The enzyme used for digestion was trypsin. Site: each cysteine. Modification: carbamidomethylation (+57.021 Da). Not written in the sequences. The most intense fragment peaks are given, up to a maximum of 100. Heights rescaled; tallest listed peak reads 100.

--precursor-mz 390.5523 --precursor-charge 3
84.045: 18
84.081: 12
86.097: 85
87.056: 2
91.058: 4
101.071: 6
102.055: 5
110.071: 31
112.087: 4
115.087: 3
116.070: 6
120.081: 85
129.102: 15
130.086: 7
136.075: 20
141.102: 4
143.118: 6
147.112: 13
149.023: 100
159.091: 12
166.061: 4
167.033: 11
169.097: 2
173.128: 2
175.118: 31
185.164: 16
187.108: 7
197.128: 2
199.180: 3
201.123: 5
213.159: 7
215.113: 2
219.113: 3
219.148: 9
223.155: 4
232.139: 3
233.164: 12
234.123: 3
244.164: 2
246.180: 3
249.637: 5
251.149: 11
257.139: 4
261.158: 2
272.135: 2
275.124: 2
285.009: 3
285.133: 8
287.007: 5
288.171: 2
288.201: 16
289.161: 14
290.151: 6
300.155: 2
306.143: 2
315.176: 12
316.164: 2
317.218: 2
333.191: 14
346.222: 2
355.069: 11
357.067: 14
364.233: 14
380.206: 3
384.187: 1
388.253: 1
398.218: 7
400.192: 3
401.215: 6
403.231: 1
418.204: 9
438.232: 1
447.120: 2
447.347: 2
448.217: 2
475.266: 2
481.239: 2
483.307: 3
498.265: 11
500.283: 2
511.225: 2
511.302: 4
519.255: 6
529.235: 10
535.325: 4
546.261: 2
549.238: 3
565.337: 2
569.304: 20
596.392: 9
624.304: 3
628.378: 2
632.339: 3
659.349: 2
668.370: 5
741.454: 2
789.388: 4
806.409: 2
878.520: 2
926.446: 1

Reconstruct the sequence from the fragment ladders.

Precursor m/z = 390.5523, charge = 3+, neutral mass = 1168.635 Da.

From the C-terminus, the y series, with water plus one proton (19.018) as its origin:
y1 175.118: +156.100 = R
y2 232.139: +57.021 = G
y3 289.161: +57.022 = G
y4 418.204: +129.043 = E
y5 546.261: +128.057 = Q
y6 659.349: +113.088 = L/I
y7 806.409: +147.060 = F
Between the last y ion and the whole peptide (MH+): 363.23 = a gap, not read here

b-ion series, N-terminus onward, starting at 1.007 (a proton):
b 364.233: +363.226 = a gap, not read here
b 511.302: +147.069 = F

Putting the steps together: <363.226>FLQEGGR. This is not a full sequence. Mass does not tell L from I, so L stands for either.

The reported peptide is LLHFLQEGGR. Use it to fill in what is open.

363.226 Da is LLH, whose residues add up to 363.227.
The whole peptide comes to 1168.635 Da, against 1168.635 measured.

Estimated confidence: almost certain
Fragment assignments: imm(L/I) = 86.097, imm(F) = 120.081, imm(H) = 110.071, y1 = 175.118, imm(E-H2O) = 84.045, y3 = 289.161, b3 = 364.233, b9 2+ = 498.265, y5-NH3 = 529.235, y4 = 418.204, int(LHF) = 398.218, imm(Q) = 101.071, imm(E) = 102.055, b4 = 511.302, y7-NH3 = 789.388, imm(R-NH3) = 112.087, y4-H2O = 400.192, y2 = 232.139, a2 = 199.180, a4 = 483.307, y7 = 806.409, y2-NH3 = 215.113, y3-NH3 = 272.135, b3-H2O = 346.222, y5 = 546.261, y6 = 659.349, y8-NH3 = 926.446